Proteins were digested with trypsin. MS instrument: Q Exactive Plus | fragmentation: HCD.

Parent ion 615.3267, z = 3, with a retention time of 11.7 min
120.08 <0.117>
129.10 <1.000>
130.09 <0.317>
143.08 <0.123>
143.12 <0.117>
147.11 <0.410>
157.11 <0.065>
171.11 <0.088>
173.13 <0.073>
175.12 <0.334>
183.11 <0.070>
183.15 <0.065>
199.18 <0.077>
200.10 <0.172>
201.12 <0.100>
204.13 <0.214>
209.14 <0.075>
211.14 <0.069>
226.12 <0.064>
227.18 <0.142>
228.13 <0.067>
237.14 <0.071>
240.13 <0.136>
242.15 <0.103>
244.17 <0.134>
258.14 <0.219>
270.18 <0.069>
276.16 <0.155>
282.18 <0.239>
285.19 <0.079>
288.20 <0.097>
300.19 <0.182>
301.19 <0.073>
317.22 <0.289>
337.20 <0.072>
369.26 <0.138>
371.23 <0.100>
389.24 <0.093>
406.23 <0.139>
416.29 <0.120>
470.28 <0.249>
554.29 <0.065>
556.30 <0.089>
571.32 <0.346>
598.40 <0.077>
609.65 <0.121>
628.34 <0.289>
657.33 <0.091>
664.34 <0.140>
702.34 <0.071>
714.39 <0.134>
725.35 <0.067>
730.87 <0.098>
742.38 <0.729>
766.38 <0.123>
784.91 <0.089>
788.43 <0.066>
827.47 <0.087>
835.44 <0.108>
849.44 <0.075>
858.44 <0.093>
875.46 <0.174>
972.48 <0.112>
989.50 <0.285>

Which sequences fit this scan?
* RLVSDGNINSDRIQEK, probability 0.99

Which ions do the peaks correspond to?
129.10 [y1-H2O]; 742.38 [b7]; 147.11 [y1]; 571.32 [b5]; 130.09 [y1-NH3]; 628.34 [b6]; 989.50 [y8]; 282.18 [int. LVS-H2O]; 258.14 [y2-H2O]; 300.19 [int. LVS]; 875.46 [y7]; 276.16 [y2]; 664.34 [b12^2+]; 369.26 [b3]; 714.39 [a7]; 609.65 [precursor-NH3^3+]; 972.48 [y8-NH3]; 835.44 [y15-H2O^2+]; 242.15 [int. IQ]; 858.44 [y7-NH3]; 784.91 [b14^2+]; 849.44 [b15^2+]; 337.20 [y5^2+]; 725.35 [b7-NH3]; 228.13 [int. NI]; 788.43 [y6]; 554.29 [b5-NH3]

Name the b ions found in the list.
b3, b5, b6, b7, b12, b14 and b15.

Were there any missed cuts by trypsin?
Cleavage did not occur after R1 and R12; the total is 2.